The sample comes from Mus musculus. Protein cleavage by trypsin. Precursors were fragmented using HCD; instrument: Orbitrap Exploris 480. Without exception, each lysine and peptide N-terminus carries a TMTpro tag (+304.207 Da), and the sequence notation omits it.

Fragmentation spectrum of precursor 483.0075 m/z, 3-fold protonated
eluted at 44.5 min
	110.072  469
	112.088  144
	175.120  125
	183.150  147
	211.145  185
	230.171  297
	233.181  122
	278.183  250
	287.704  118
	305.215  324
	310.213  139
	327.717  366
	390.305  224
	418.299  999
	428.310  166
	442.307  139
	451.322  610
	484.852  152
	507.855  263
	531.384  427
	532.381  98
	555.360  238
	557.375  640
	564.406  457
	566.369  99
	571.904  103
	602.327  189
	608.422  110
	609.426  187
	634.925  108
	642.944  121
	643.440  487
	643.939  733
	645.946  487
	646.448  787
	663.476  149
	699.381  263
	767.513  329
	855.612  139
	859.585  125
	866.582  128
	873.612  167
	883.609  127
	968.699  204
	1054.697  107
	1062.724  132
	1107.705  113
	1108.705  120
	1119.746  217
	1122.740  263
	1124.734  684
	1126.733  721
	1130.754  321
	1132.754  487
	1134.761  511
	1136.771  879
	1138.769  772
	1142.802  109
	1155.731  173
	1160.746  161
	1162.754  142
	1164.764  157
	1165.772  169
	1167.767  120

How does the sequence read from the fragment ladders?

Precursor at m/z 483.0075 and 3+, hence neutral mass 1446.001 Da.

The y series is read from the C-terminus and starts from water plus a proton (19.018):
y1 451.322: +432.304 = K(+304.21)
y2 564.406: +113.084 = L/I
y3 663.476: +99.070 = V
y5 873.612: +210.136 = a gap (could be L/I + P, in either order)
From the end of the y ladder to the whole peptide (MH+): 573.40 = a gap (could be L/I + R, after taking off the terminal +304.21, in either order)

b series, N-terminal end first, starting from the mass of a proton (1.007):
b1 418.299: +417.292 = L/I with the terminal +304.21
b 883.609: +465.310 = an unassigned stretch
Spacing between the final b ion and MH+ minus water: 545.39 = a gap (could be K(+304.21) + L/I, in either order)

Across the two ladders, b 418.299 to the complement of y 873.612: 156.10 = R

Putting the steps together: LR<210.136>VLK. This is not a full sequence. I and L are not distinguished.

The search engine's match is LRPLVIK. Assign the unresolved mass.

The gap of 210.136 is PL, calculated 210.137.
Whole peptide: calculated 1445.994 Da, measured 1446.001.

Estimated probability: 99%
Interpreted peaks: b1 = 418.30, y3-NH3 = 646.45, b2-NH3 = 557.38, y1 = 451.32, y2 = 564.41, b3-NH3^2+ = 327.72, b4-NH3 = 767.51, tag ion = 305.22, a1 = 390.31, y5 = 873.61, y3 = 663.48, imm R-NH3 = 112.09, b5^2+ = 442.31, int. PLV = 310.21, a5 = 855.61, b5-NH3 = 866.58, b5 = 883.61, b2^2+ = 287.70